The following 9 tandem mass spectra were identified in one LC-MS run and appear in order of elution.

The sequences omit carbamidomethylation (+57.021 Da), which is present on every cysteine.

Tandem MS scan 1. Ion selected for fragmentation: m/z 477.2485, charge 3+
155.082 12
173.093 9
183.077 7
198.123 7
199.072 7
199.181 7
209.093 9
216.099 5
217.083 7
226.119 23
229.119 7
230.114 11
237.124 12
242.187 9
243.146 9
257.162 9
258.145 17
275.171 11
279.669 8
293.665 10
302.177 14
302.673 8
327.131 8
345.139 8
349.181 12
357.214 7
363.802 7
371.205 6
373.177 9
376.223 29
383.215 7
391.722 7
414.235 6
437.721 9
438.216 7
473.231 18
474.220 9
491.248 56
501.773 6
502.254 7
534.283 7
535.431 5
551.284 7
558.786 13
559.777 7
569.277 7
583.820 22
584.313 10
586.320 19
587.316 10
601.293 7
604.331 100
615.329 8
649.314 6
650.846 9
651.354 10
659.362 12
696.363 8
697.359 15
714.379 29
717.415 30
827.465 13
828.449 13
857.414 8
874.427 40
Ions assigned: 371.21 [y3 +SHK] | 502.25 [y4 +M] | 649.31 [y5 +F] | 874.43 [y7 +PQ] | 437.72 [y7 2+] | 501.77 [y8 2+ +K] | 558.79 [y9 2+ +N] | 615.33 [y10 2+ +I] | 650.85 [y11 2+ +A] | 857.41 [y7-NH3] | 183.08 [b2-H2O] | 173.09 [a2] | 651.35 [y11 2+ M+1]
Likeliest peptide: EAINKPQFMSHK [probable, 90%]
Modified residues: none; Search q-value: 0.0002
Likely co-fragmented peptide: IKDTQQIIDTQK (3+, m/z 477.60): 242.19 [b2] | 275.17 [y2] | 357.21 [b3] | 376.22 [y3] | 491.25 [y4] | 586.32 [b5] | 604.33 [y5] | 714.38 [b6] | 717.42 [y6] | 827.47 [b7]

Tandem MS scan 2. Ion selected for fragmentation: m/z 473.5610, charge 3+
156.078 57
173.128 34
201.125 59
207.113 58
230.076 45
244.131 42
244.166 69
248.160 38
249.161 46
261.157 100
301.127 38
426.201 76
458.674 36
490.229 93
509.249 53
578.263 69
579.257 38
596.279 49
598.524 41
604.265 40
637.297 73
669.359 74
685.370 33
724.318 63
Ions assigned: 261.16 [y2 +NK] | 490.23 [y4 +ND] | 637.30 [y5 +F] | 509.25 [b5] | 596.28 [b6 +S] | 244.13 [y2-NH3] | 579.26 [b6-NH3] | 173.13 [internal LS-CO] | 201.13 [internal LS] | 230.08 [internal ND]
Likeliest peptide: SGNHLSVSFNDNK [confident, 99%]
Modified residues: none; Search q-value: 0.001

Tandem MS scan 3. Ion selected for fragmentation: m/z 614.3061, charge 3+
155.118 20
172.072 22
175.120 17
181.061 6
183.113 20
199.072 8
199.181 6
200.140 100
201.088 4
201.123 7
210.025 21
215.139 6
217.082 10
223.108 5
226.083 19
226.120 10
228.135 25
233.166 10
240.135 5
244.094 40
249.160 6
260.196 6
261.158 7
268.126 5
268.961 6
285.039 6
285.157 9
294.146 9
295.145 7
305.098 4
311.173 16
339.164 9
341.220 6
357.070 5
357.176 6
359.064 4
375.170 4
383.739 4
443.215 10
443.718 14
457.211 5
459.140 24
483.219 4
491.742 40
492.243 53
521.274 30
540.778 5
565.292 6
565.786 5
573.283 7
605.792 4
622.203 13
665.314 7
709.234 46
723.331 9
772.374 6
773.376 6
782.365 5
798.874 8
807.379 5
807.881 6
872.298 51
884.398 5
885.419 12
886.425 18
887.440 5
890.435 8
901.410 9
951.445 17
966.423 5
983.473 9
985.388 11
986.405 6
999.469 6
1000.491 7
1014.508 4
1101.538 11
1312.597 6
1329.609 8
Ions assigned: 261.16 [y2 +NK] | 521.27 [y4 +PY] | 772.37 [y6 +NH] | 901.41 [y7 +E] | 1014.51 [y8 +L] | 1101.54 [y9 +S] | 1329.61 [y11 +NN] | 665.31 [y11 2+] | 807.38 [y14 2+ +GNI] | 228.14 [b2 +NI] | 285.16 [b3 +G] | 884.40 [y7-NH3] | 1312.60 [y11-NH3] | 798.87 [y14-NH3 2+] | 268.13 [b3-NH3] | 723.33 [b7-NH3] | 782.37 [b14-NH3 2+] | 200.14 [a2] | 357.18 [internal LEN] | 375.17 [internal PYN] | 807.88 [y14 2+ M+1]
Likeliest peptide: NIGNINNSLENHPYNK [confident, 99%]
Modified residues: none; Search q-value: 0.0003

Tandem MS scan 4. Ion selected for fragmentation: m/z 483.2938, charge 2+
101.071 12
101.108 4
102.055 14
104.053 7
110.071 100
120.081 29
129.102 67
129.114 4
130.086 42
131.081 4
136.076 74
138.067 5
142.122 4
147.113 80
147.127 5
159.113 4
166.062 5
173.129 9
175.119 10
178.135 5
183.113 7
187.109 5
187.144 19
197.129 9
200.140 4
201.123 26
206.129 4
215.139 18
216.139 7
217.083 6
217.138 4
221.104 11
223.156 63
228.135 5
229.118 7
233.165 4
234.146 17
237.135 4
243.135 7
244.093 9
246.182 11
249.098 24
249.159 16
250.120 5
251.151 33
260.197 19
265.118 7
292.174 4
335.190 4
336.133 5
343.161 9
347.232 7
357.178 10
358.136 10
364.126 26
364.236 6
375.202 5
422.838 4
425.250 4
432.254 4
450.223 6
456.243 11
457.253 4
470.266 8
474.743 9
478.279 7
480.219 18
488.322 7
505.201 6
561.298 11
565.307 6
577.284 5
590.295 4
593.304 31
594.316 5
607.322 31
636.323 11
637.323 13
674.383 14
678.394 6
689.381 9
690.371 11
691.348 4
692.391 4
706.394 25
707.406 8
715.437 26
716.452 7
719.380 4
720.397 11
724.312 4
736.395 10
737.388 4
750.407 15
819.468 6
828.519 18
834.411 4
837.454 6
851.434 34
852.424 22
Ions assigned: 147.11 [y1 +K] | 246.18 [y2 +V] | 715.44 [y6] | 828.52 [y7 +I] | 251.15 [b2 +HI] | 364.24 [b3 +I] | 478.28 [b4 +N] | 607.32 [b5 +E] | 720.40 [b6 +L] | 819.47 [b7 +V] | 129.10 [y1-H2O] | 130.09 [y1-NH3] | 590.30 [b5-NH3] | 223.16 [a2] | 357.18 [internal INE] | 456.24 [internal NELV] | 470.27 [internal IINE] | 101.11 [immonium K] | 102.06 [immonium E] | 110.07 [immonium H]
Likeliest peptide: HIINELVK [confident, 99%]
Modified residues: none; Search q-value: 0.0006

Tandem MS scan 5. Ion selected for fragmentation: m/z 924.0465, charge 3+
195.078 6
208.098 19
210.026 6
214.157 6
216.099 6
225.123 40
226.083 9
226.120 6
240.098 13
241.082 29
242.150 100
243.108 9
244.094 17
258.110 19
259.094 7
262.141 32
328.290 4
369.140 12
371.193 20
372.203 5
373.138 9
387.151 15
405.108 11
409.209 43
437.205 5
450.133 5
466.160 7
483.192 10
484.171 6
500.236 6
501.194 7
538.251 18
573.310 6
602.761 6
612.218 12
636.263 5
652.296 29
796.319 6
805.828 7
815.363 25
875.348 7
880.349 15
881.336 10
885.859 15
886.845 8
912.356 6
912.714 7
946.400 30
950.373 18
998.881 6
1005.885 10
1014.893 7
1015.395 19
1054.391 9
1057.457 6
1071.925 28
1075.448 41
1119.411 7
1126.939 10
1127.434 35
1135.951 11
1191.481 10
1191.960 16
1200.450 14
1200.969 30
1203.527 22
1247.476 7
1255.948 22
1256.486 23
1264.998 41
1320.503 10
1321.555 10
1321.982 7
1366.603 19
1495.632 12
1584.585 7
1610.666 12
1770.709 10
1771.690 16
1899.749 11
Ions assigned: 262.14 [y2 +DK] | 409.21 [y3 +F] | 538.25 [y4 +E] | 652.30 [y5 +N] | 815.36 [y6 +Y] | 946.40 [y7 +M] | 1075.45 [y8 +E] | 1203.53 [y9 +K] | 1366.60 [y10 +Y] | 1495.63 [y11 +E] | 1610.67 [y12 +D] | 805.83 [y12 2+] | 1770.71 [y13 +C] | 885.86 [y13 2+] | 1899.75 [y14 +E] | 950.37 [y14 2+] | 1014.89 [y15 2+ +E] | 1071.93 [y16 2+ +N] | 1135.95 [y17 2+ +Q] | 1200.45 [y18 2+ +E] | 1265.00 [y19 2+ +E] | 242.15 [b2 +LQ] | 371.19 [b3 +E] | 500.24 [b4 +E] | 1005.89 [y15-H2O 2+] | 1126.94 [y17-H2O 2+] | 1127.43 [y17-NH3 2+] | 1191.48 [y18-H2O 2+] | 1191.96 [y18-NH3 2+] | 1256.49 [y19-NH3 2+] | 1320.50 [y20-NH3 2+] | 225.12 [b2-NH3] | 214.16 [a2] | 216.10 [internal NE-CO] | 226.08 [internal NE-H2O] | 240.10 [internal QE-H2O] | 241.08 [internal EE-H2O] | 243.11 [internal QN] | 244.09 [internal NE] | 258.11 [internal QE] | 259.09 [internal EE] | 369.14 [internal QEE-H2O] | 373.14 [internal NEE] | 387.15 [internal QEE] | 405.11 [internal ECD] | 501.19 [internal EEQN]
Likeliest peptide: LQEEQNEECDEYKEMYNEFDK [confident, 99%]
Modified residues: only the fixed ones; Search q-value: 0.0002

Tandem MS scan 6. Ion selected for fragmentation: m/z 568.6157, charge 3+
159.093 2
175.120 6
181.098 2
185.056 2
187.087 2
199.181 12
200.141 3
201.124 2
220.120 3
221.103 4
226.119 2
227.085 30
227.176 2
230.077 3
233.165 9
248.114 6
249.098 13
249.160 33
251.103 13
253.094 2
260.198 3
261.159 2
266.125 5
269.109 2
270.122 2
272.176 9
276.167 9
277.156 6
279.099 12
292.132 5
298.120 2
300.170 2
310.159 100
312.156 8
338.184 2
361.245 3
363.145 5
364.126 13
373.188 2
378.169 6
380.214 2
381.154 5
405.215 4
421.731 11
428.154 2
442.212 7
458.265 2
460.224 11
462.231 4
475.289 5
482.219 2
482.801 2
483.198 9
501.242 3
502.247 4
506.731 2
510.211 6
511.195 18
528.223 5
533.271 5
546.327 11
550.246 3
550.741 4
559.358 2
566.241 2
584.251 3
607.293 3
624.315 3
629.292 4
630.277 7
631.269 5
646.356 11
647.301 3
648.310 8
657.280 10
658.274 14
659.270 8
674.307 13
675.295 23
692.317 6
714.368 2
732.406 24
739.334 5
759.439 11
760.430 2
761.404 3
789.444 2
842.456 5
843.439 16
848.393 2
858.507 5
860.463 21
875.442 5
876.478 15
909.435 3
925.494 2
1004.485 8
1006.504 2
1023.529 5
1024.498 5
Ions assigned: 175.12 [y1 +R] | 338.18 [y2 +Y] | 501.24 [y3 +Y] | 648.31 [y4 +F] | 761.40 [y5 +I] | 875.44 [y6 +N] | 1004.49 [y7 +E] | 624.32 [y9 2+ +DK] | 739.33 [y11 2+ +DD] | 227.18 [b2 +II] | 199.18 [a2]
Likeliest peptide: IIDDDKENIFYYR [probable, 90%]
Modified residues: none; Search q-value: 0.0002
Likely co-fragmented peptide: LYQWANTLK (2+, m/z 568.81): 260.20 [y2] | 277.16 [b2] | 361.25 [y3] | 405.22 [b3] | 475.29 [y4] | 546.33 [y5] | 732.41 [y6] | 860.46 [y7] | 1023.53 [y8]

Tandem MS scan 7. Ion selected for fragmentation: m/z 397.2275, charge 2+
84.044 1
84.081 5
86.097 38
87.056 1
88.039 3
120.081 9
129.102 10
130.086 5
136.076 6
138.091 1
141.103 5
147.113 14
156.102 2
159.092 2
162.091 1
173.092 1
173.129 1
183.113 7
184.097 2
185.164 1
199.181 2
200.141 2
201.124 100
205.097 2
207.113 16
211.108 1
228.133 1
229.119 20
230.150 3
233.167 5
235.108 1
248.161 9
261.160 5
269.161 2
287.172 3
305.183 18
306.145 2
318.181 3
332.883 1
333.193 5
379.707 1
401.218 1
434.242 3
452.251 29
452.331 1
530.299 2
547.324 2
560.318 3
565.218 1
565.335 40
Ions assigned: 147.11 [y1 +K] | 248.16 [y2 +T] | 305.18 [y3 +G] | 452.25 [y4 +F] | 565.34 [y5 +L] | 229.12 [b2 +DL] | 129.10 [y1-H2O] | 130.09 [y1-NH3] | 230.15 [y2-H2O] | 287.17 [y3-H2O] | 434.24 [y4-H2O] | 547.32 [y5-H2O] | 211.11 [b2-H2O] | 88.04 [a1] | 201.12 [a2] | 205.10 [internal FG] | 233.17 [internal LF-CO] | 261.16 [internal LF] | 306.15 [internal FGT] | 318.18 [internal LFG] | 84.08 [immonium K-NH3] | 86.10 [immonium L/I] | 120.08 [immonium F]
Likeliest peptide: DLLFGTK [confident, 99%]
Modified residues: none; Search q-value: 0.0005

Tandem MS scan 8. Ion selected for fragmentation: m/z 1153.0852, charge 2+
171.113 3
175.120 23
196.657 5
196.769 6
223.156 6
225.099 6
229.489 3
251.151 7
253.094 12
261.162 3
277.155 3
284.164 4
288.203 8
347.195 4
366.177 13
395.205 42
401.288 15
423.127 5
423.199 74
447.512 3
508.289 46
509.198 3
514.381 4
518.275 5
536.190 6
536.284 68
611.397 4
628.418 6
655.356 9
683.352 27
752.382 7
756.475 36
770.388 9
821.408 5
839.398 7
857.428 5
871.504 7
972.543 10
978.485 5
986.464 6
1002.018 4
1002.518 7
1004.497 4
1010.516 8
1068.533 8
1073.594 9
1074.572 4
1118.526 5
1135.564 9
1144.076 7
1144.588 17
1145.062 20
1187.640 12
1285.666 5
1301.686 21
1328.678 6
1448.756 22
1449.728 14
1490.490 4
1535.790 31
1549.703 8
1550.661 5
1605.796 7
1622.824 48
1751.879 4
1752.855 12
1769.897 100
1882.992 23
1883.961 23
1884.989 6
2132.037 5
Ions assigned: 175.12 [y1 +R] | 288.20 [y2 +L] | 401.29 [y3 +L] | 514.38 [y4 +I] | 628.42 [y5 +N] | 756.48 [y6 +Q] | 871.50 [y7 +D] | 972.54 [y8 +T] | 1073.59 [y9 +T] | 1187.64 [y10 +N] | 1301.69 [y11 +N] | 1448.76 [y12 +F] | 1535.79 [y13 +S] | 1622.82 [y14 +S] | 1769.90 [y15 +F] | 1882.99 [y16 +I] | 1010.52 [y17 2+ +H] | 171.11 [b2 +GI] | 423.20 [b4 +DH] | 536.28 [b5 +I] | 683.35 [b6 +F] | 770.39 [b7 +S] | 857.43 [b8 +S] | 1004.50 [b9 +F] | 1118.53 [b10 +N] | 1549.70 [b14] | 611.40 [y5-NH3] | 1605.80 [y14-NH3] | 1751.88 [y15-H2O] | 1752.86 [y15-NH3] | 1002.02 [y17-NH3 2+] | 518.28 [b5-H2O] | 752.38 [b7-H2O] | 839.40 [b8-H2O] | 986.46 [b9-H2O] | 395.21 [a4] | 508.29 [a5] | 655.36 [a6] | 1144.08 [prec-H2O 2+] | 1144.59 [prec-NH3 2+] | 223.16 [internal HI-CO] | 225.10 [internal DH-CO] | 251.15 [internal HI] | 253.09 [internal DH] | 261.16 [internal IF] | 366.18 [internal IDH] | 1002.52 [y17-NH3 2+ M+1]
Likeliest peptide: GIDHIFSSFNNTTDQNILLR [confident, 99%]
Modified residues: none; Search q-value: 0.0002

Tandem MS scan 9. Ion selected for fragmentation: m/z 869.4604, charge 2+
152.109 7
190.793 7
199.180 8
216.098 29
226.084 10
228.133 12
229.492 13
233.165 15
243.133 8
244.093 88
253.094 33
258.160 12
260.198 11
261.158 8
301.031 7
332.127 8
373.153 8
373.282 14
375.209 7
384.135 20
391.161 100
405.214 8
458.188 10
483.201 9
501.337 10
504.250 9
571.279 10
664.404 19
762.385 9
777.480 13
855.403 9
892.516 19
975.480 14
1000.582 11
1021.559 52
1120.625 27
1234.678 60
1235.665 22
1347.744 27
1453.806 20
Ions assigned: 260.20 [y2 +IK] | 373.28 [y3 +L] | 501.34 [y4 +Q] | 664.40 [y5 +Y] | 777.48 [y6 +I] | 892.52 [y7 +D] | 1021.56 [y8 +E] | 1120.63 [y9 +V] | 1234.68 [y10 +N] | 1347.74 [y11 +L] | 244.09 [b2 +NE] | 391.16 [b3 +F] | 504.25 [b4 +L] | 226.08 [b2-H2O] | 373.15 [b3-H2O] | 216.10 [a2] | 228.13 [internal LN] | 233.17 [internal FL-CO] | 261.16 [internal FL] | 405.21 [internal IYQ] | 458.19 [internal NVED]
Likeliest peptide: NEFLNVEDIYQLIK [confident, 99%]
Modified residues: none; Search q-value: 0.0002

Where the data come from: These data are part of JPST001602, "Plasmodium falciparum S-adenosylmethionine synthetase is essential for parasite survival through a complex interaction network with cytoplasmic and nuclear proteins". Conditions of this sample: organism: Plasmodium falciparum; strain: NF54; extract: streptavidin pull-down of biotinylated proteins; method: nanoLC-MS/MS Orbitrap Exploris 480 DDA positive mode. Digest: trypsin. Ion dissociation was performed by HCD.